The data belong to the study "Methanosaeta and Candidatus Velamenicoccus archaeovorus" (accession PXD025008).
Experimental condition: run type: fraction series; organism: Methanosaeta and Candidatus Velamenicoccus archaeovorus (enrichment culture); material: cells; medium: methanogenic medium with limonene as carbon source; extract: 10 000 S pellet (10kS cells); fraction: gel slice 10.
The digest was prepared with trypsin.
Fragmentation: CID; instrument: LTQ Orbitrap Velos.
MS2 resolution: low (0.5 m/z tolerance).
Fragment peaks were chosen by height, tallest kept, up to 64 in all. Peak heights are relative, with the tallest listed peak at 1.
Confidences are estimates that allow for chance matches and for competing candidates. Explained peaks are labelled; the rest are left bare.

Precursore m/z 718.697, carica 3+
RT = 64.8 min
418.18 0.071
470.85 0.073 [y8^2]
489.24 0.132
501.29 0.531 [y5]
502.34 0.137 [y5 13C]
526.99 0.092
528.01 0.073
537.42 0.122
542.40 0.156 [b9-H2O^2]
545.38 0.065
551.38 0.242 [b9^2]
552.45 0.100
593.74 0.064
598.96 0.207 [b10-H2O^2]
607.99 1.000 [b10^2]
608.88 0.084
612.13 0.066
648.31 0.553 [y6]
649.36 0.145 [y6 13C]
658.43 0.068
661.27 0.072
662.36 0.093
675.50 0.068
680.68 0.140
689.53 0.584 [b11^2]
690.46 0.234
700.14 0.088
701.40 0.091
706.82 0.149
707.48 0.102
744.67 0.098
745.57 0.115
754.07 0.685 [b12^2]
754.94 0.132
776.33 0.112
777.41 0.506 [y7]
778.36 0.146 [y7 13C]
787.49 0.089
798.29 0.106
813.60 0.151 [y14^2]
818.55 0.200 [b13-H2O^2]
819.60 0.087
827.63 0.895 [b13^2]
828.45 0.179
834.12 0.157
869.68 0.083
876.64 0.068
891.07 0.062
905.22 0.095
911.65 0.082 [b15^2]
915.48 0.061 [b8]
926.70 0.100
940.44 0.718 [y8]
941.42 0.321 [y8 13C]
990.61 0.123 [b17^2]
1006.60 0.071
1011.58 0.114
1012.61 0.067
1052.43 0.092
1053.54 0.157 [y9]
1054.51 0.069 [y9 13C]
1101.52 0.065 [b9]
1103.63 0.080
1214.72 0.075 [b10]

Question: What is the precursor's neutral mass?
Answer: 2153.069 Da, i.e. (m/z − 1.00728) × 3.

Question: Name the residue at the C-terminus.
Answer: Arginine (R).

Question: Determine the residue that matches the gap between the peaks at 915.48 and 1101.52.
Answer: The two peaks differ by 186.04; this matches tryptophan (W), residue mass 186.08.

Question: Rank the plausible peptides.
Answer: QFRPAVDTWLYEFPAGTR
Probability: 0.99
Other candidates: none in contention

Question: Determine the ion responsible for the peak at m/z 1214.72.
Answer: The annotation at m/z 1214.72 is b10, which stands for the first 10 residues (QFRPAVDTWL), charge 1+.

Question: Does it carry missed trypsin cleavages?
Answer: No, none.

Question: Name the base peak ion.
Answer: The peak at m/z 607.99 is b10^2: the first 10 residues (QFRPAVDTWL), charge 2+.

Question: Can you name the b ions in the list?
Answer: b8, b9, b10, b11, b12, b13, b15 and b17.